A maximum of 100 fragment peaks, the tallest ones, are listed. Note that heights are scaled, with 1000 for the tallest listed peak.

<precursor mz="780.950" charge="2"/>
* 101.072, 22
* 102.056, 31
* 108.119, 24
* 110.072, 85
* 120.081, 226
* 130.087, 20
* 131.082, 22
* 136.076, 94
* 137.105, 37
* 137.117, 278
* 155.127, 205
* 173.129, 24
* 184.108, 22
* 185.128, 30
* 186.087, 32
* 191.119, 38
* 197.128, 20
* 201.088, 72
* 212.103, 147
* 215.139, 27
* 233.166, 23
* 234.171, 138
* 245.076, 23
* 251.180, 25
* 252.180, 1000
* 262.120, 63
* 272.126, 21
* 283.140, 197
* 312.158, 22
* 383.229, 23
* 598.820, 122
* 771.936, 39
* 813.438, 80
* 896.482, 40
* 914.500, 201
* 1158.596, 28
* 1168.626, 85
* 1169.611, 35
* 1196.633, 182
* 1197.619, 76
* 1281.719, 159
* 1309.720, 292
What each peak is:
155.13	y_1
252.18	y_2
914.50	b_7
1196.63	b_10
598.82	b_10²⁺
1309.72	b_11
137.12	y_1-H2O
234.17	y_2-H2O
896.48	b_7-H2O
101.07	a_1
1281.72	a_11
771.94	precursor-H2O²⁺
184.11	int PN-CO
185.13	int AI
186.09	int NA
197.13	int LT-H2O
212.10	int PN
215.14	int LT
283.14	int PNA
102.06	E immonium
136.08	Y immonium
Putative peptide: QR[Label:13C(6)15N(4)]YEILTPNAIPK[Label:13C(6)15N(2)] [likely]

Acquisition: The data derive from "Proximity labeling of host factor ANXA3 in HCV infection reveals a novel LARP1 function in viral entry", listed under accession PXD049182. The study looks for host proteins near annexin A3 (ANXA3) in hepatitis C virus-infected hepatoma cells, using BioID2 proximity labeling with SILAC quantification. ANXA3-BioID2 or BioID2-only cells, HCV-infected or uninfected, were biotin-labeled. Sample conditions: organism: Homo sapiens; hepatitis C virus; strain: Huh7.5; material: cell lysate streptavidin pull-down; extract: biotinylated proteins, streptavidin enrichment, in-gel trypsin digest. Cleavage enzyme: trypsin. Instrument: Q Exactive; fragmentation: HCD.